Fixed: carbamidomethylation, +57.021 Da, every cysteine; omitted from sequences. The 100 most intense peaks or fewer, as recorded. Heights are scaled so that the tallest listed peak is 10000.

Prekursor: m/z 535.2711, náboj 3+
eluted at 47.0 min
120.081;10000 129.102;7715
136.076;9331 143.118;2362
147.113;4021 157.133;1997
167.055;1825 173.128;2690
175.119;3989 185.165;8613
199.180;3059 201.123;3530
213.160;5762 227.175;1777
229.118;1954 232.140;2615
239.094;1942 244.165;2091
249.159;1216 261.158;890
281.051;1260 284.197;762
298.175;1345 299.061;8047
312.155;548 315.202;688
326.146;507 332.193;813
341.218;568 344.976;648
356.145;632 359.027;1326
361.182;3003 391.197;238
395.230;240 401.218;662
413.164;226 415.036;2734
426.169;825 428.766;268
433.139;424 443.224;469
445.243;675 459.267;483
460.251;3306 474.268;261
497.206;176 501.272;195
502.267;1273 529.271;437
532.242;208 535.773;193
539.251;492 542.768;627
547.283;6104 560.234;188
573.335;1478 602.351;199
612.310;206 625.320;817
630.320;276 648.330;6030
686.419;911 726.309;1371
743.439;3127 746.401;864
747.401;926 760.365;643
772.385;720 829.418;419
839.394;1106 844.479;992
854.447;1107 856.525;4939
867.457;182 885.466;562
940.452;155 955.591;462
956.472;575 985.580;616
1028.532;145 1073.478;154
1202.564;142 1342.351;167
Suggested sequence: SPIFGPEEVTSVEGR, 0.99
Molecular formula: C70H110N18O25; Matched intensity: 30%; Bonds covered: 10 of 14; Protein: Polymeric immunoglobulin receptor (PIGR, P81265); Organism: Bos taurus; Observed mass: 1602.791 Da; Residues whose order the peaks leave open: S1-I3, P6-E8
Peaks accounted for: 120.081 -> immonium F, 175.119 -> y1, 232.140 -> y2, 298.175 -> b3, 356.145 -> PEE internal, 361.182 -> y3, 413.164 -> GPEE internal, 443.224 -> y4-NH3, 445.243 -> b4, 460.251 -> y4, 474.268 -> a5, 502.267 -> b5, 529.271 -> prec-H2O+++, 542.768 -> y10-H2O++, 547.283 -> y5, 630.320 -> y6-H2O, 648.330 -> y6, 747.401 -> y7, 839.394 -> b8-H2O, 956.472 -> b9

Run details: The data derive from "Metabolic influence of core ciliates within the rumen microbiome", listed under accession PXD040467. The sample was obtained from Bos taurus. Sample conditions: material: rumen fluid; extract: SDS lysate, in-gel tryptic digest. Digestion protease: trypsin. Tandem mass spectra were obtained on Q Exactive HF.